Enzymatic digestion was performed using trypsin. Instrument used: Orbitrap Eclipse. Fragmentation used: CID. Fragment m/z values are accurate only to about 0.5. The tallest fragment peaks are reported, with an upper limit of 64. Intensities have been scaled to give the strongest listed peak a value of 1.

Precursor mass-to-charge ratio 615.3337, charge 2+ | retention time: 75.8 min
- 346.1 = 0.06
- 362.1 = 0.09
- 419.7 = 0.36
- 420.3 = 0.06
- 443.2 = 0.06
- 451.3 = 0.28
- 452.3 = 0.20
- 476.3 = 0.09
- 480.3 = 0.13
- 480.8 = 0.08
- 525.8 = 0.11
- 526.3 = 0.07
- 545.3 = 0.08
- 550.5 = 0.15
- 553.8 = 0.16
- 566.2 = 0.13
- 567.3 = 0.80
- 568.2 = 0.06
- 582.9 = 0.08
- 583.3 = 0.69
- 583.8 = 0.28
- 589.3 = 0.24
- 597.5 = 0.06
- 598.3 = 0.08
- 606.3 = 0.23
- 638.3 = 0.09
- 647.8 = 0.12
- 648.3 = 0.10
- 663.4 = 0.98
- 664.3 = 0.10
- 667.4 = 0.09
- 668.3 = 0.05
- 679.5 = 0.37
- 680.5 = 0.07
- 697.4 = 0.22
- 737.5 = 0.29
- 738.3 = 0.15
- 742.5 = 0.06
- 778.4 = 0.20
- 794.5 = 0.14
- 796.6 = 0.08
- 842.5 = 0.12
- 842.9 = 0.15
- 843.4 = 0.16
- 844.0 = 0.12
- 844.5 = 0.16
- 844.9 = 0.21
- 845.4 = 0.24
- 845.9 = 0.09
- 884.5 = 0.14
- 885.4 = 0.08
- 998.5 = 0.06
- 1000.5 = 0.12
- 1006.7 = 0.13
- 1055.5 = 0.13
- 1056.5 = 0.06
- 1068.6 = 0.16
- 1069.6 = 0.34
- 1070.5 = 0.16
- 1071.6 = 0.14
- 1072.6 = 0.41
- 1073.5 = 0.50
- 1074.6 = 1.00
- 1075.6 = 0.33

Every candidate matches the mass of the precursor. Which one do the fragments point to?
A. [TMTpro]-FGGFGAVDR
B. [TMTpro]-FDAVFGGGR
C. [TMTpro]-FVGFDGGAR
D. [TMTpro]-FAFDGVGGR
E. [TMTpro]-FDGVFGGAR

Best fit: B

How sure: near certain
Interpreted peaks: y4 (346.1); b1 (452.3); b2 (567.3); b2 iso1 (568.2); parent-H2O²⁺ (606.3); b3 (638.3); y7 (663.4); y7 iso1 (664.3); b4 (737.5); b4 iso1 (738.3); y8 (778.4); b5 (884.5); b5 iso1 (885.4); b7 (998.5); b8 (1055.5); b8 iso1 (1056.5)